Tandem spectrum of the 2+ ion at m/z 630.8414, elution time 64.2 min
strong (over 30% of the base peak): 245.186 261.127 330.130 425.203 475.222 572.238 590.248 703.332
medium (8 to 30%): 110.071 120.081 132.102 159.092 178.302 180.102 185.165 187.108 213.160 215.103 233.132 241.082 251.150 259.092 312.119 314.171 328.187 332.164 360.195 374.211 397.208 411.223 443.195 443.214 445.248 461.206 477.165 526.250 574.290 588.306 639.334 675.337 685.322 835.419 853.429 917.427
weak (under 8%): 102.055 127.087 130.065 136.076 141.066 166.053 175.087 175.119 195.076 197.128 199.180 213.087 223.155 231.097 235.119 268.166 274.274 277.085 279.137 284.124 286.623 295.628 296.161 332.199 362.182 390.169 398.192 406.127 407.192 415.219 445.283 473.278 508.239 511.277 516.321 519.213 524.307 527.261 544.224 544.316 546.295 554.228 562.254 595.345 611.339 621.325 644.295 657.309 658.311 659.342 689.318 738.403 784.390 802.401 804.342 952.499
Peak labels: 572.24 = b(5)-H2O, 425.20 = b(4)-H2O, 245.19 = y(2), 475.22 = int. M[Oxidation]LVD, 590.25 = b(5), 703.33 = b(6), 330.13 = b(3), 132.10 = y(1), 332.16 = int. ALM[Oxidation], 360.20 = int. M[Oxidation]LV, 685.32 = b(6)-H2O, 312.12 = b(3)-H2O, 443.21 = b(4), 445.25 = int. ALM[Oxidation]L, 328.19 = int. LVD, 639.33 = b(6)-CH4SO, 259.09 = b(2), 853.43 = b(8)-CH4SO, 374.21 = int. LM[Oxidation]L, 461.21 = int. EALM[Oxidation], 241.08 = b(2)-H2O, 917.43 = b(8), 526.25 = b(5)-CH4SO, 675.34 = a(6), 314.17 = int. EAL, 231.10 = a(2), 802.40 = b(7), 738.40 = b(7)-CH4SO, 415.22 = a(4), 562.25 = a(5), 784.39 = b(7)-H2O, 473.28 = int. LM[Oxidation]LV, 952.50 = b(9)-CH4SO, 296.16 = int. EAL-H2O, 102.06 = a(1)
Shortlist:
  EEALM[Oxidation]LVDVLL: secure, 99%
Mods: oxidation on M5; Molecular formula: C56H97N11O19S; Backbone bonds with an ion: 9 of 10; Cleavage: one end was not made by the enzyme

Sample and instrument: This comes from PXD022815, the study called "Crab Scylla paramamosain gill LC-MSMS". Sample from Scylla paramamosain. The proteins were cleaved with trypsin. Note that the data were acquired on Orbitrap Fusion Lumos with HCD fragmentation.